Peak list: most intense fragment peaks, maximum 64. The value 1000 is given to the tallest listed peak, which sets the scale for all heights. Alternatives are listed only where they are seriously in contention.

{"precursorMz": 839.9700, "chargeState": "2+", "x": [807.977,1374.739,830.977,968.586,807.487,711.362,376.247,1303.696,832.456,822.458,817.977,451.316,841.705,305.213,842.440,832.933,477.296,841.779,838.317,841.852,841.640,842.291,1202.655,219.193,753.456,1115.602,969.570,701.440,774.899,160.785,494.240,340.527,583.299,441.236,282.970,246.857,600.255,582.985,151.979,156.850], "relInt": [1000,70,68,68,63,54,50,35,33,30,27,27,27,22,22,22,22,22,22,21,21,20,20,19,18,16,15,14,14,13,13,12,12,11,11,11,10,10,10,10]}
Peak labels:
701.440,y6
968.586,y9
1115.602,y10
1202.655,y11
1303.696,y12
376.247,b1
477.296,b2
711.362,b4
807.977,precursor-CH4SO++
830.977,precursor-H2O++
305.213,tag ion
Best candidate: [iTRAQ8plex]-ATSM[Oxidation]PGLLTALQR (prob. 0.90)
Mods: an iTRAQ 8-plex tag on the N-terminus and oxidation on M4 | Elemental formula: C65[13C]7H127N20[15N]O22S | Cleavages seen: 5 of 12 | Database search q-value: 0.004 | Source protein: Pre-mRNA-processing factor 19 (PTTT1_LOCUS17668, A0A8J9S4K9) | Protein positions: 79-91 | Protein's organism: Phaeodactylum tricornutum | Measured neutral mass: 1677.925 Da

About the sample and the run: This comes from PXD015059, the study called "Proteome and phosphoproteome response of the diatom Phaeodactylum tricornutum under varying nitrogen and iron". The sample analysed here came from Phaeodactylum tricornutum. Conditions of this sample: material: cells. Proteins were subjected to digestion with trypsin. Analysis was carried out on LTQ Orbitrap Velos.